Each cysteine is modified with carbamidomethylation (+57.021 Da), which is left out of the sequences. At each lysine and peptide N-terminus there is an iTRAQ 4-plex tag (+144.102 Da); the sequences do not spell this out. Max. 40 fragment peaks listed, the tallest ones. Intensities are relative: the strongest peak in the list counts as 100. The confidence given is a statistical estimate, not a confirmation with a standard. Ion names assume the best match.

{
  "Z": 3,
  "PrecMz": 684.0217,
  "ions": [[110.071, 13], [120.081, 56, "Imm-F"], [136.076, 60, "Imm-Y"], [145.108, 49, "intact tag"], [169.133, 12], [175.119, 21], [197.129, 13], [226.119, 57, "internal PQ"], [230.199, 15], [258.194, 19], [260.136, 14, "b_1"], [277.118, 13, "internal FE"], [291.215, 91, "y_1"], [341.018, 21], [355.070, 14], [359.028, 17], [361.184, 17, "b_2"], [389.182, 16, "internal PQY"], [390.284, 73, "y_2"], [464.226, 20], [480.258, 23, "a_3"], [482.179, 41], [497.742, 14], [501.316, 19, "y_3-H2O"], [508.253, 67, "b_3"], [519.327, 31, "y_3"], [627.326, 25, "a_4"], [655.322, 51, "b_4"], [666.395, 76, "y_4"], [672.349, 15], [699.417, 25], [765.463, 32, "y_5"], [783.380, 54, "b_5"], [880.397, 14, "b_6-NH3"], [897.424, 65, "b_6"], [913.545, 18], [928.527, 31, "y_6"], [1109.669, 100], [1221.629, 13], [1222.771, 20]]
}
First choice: DTFFQNPQYVFEVK, probability 0.99
Theoretical neutral mass: 2049.0451 Da
Share of listed intensity explained: 69%
Organism: Mus musculus
Observed mass: 2049.043 Da

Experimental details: The sample originates from Mus musculus. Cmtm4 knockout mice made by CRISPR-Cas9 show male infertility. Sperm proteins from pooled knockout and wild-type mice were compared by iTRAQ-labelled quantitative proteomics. Sample details: material: sperm; itraq mix: Cmtm4 knockout and wild type. Digestion: trypsin. Run on Q Exactive.